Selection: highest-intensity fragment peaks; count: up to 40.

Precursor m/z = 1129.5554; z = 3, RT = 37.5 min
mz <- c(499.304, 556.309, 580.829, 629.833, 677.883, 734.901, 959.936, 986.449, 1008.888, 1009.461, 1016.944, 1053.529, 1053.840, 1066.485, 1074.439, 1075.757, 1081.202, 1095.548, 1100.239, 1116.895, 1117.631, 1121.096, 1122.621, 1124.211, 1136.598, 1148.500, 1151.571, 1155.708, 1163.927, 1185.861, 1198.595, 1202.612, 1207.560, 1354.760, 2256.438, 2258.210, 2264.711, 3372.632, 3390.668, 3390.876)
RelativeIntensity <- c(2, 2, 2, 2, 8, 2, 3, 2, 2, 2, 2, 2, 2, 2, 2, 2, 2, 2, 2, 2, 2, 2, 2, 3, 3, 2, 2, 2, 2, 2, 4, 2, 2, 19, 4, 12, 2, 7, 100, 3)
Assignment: LDYDAAVQHLAPAC[+57.0215]EYTNPPPIGTVHGPAGVR
Probability: 60%
Neutral mass: 3385.644 Da
What each peak is: y5 499.304 | y12++ 580.829 | y14++ 677.883 | y15++ 734.901 | b17++ 959.936 | b18++ 1016.944 | y21++ 1095.548 | y14 1354.760

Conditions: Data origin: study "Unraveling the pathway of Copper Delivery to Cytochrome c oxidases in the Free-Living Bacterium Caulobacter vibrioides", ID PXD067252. The sample originates from Caulobacter vibrioides NA1000. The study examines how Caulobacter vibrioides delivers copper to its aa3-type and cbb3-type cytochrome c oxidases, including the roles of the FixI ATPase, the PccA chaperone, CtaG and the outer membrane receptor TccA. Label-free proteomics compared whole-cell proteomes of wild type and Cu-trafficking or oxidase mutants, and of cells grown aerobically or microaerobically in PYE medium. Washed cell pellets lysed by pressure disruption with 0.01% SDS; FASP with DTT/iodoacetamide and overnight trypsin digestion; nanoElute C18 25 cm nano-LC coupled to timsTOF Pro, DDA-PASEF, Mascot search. The sample: strain: NA1000; material: whole cells. Protease: trypsin. Source instrument: timsTOF Pro.